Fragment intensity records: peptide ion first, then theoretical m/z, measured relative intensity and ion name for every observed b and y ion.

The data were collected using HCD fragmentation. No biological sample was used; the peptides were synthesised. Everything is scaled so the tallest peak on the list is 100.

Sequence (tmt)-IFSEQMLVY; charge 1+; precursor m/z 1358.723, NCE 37
1177.649(2) b(8)
1078.580(12) b(7)
965.496(43) b(6)
834.456(100) b(5)
706.397(57) b(4)
577.355(28) b(3)
490.323(33) b(2)
343.254(48) b(1)

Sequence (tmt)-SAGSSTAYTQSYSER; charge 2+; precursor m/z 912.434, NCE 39
1507.666(18) y(14)
1436.629(28) y(13)
1433.675(4) b(12)
1379.607(13) y(12)
1292.575(17) y(11)
1270.611(7) b(11)
1205.543(10) y(10)
1183.579(12) b(10)
1104.496(20) y(9)
1055.521(23) b(9)
1033.458(17) y(8)
954.473(47) b(8)
870.395(22) y(7)
791.410(91) b(7)
769.348(15) y(6)
720.373(49) b(6)
641.289(20) y(5)
619.325(26) b(5)
554.257(18) y(4)
532.293(29) b(4)
445.261(30) b(3)
391.194(16) y(3)
388.239(44) b(2)
317.202(80) b(1)
304.162(11) y(2)
175.119(100) y(1)

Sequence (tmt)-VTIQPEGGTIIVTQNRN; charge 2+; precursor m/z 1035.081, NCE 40
1398.734(7) y(13)
1301.681(1) y(12)
1225.699(2) b(10)
1172.638(6) y(11)
1115.617(2) y(10)
1112.615(4) b(9)
1058.595(4) y(9)
957.548(3) y(8)
897.524(3) b(6)
844.464(4) y(7)
731.379(6) y(6)
671.429(43) b(4)
651.344(1) y(12)^2+
632.311(6) y(5)
543.370(39) b(3)
531.263(3) y(4)
430.286(100) b(2)
403.205(4) y(3)
329.239(69) b(1)
289.162(5) y(2)

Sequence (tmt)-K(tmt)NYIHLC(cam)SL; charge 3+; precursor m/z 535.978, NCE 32
977.618(4) b(4)
864.534(1) b(3)
694.400(3) b(7)^2+
629.308(1) y(5)
614.384(21) b(6)^2+
557.842(100) b(5)^2+
489.313(51) b(4)^2+
432.771(15) b(3)^2+
379.165(7) y(3)
351.239(1) b(2)^2+
219.134(5) y(2)
132.102(2) y(1)
110.071(14) H immonium

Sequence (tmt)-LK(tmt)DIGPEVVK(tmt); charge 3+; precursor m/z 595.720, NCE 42
1310.808(2) b(8)
1211.740(3) b(7)
1085.640(3) y(8)
985.645(3) b(5)
970.613(7) y(7)
928.623(3) b(4)
857.529(14) y(6)
815.539(27) b(3)
800.508(10) y(5)
721.953(4) y(9)^2+
705.442(4) b(9)^2+
703.455(6) y(4)
700.512(2) b(2)
655.908(10) b(8)^2+
606.374(30) b(7)^2+
574.413(13) y(3)
541.852(4) b(6)^2+
493.326(13) b(5)^2+
475.344(25) y(2)
464.815(11) b(4)^2+
408.273(100) b(3)^2+
400.758(1) y(5)^2+
376.276(29) y(1)
350.760(4) b(2)^2+
343.254(6) b(1)

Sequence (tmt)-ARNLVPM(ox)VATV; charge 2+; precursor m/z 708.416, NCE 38
1197.698(6) b(9)
1126.660(2) b(8)
1027.592(10) b(7)
783.504(65) b(5)
684.435(14) b(4)
649.876(14) b(10)^2+
633.328(9) y(6)
599.352(42) b(9)^2+
571.351(4) b(3)
563.834(45) b(8)^2+
514.300(100) b(7)^2+
457.308(4) b(2)
440.782(34) b(6)^2+
392.256(28) b(5)^2+
301.207(2) b(1)
290.171(4) y(3)
219.134(33) y(2)
118.086(3) y(1)

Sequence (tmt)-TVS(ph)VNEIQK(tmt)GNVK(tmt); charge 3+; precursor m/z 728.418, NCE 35
1131.725(8) y(6)
1003.666(7) y(5)
793.985(23) y(10)^2+
744.451(14) y(9)^2+
687.429(20) y(8)^2+
646.409(53) y(4)
622.908(30) y(7)^2+
589.387(11) y(3)
566.366(30) y(6)^2+
502.337(16) y(5)^2+
475.344(18) y(2)
430.286(36) b(2)
376.276(100) y(1)
331.218(58) b(1)

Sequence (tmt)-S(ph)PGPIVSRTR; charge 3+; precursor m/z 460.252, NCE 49
885.526(5) y(8)
731.452(4) y(6)
618.368(7) y(5)
551.243(34) b(3)
519.300(7) y(4)
491.793(19) y(9)^2+
432.268(4) y(3)
414.756(17) y(7)^2+
397.169(34) b(1)
366.230(3) y(6)^2+
309.688(5) y(5)^2+
276.167(17) y(2)
260.154(3) y(4)^2+
175.119(100) y(1)

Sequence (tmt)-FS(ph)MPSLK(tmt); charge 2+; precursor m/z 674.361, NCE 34
971.483(3) y(6)
804.485(43) y(5)
675.277(5) b(3)
673.445(100) y(4)
576.392(6) y(3)
544.237(12) b(2)
489.360(11) y(2)
377.239(40) b(1)
376.276(35) y(1)

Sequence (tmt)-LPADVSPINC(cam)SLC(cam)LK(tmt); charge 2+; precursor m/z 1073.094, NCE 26
1802.934(69) y(14)
1769.913(8) b(14)
1634.844(7) y(12)
1519.817(60) y(11)
1496.798(8) b(12)
1420.749(40) y(10)
1333.717(47) y(9)
1296.682(4) b(10)
1236.664(4) y(8)
1136.651(7) b(9)
1123.580(15) y(7)
1022.608(10) b(8)
1009.537(12) y(6)
901.971(100) y(14)^2+
849.507(8) y(5)
812.472(29) b(6)
762.474(6) y(4)
725.440(22) b(5)
649.390(11) y(3)
626.371(68) b(4)
489.360(7) y(2)
376.276(12) y(1)
343.254(77) b(1)

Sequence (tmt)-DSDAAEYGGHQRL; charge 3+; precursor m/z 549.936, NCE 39
1095.479(1) b(9)
1038.458(1) b(8)
1030.506(2) y(9)
981.436(1) b(7)
959.469(8) y(8)
830.427(27) y(7)
818.373(39) b(6)
689.330(65) b(5)
667.363(62) y(6)
618.293(88) b(4)
610.342(16) y(5)
553.320(10) y(4)
547.256(100) b(3)
480.238(1) y(8)^2+
432.229(6) b(2)
416.262(21) y(3)
415.717(14) y(7)^2+
345.197(7) b(1)
334.185(19) y(6)^2+
305.675(10) y(5)^2+
288.203(8) y(2)
277.164(19) y(4)^2+

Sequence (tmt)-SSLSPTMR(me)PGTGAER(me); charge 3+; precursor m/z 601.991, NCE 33
933.491(14) b(7)
808.419(76) b(14)^2+
802.451(20) b(6)
744.385(31) y(14)^2+
743.898(18) b(13)^2+
708.379(6) b(12)^2+
701.358(100) y(7)
700.869(8) y(13)^2+
679.869(4) b(11)^2+
644.327(9) y(12)^2+
604.350(41) b(4)
600.811(13) y(11)^2+
552.308(37) b(8)^2+
547.283(5) y(5)
517.318(13) b(3)
501.761(5) y(9)^2+
446.236(5) y(4)
404.234(9) b(2)
351.182(35) y(7)^2+
317.202(12) b(1)
189.135(82) y(1)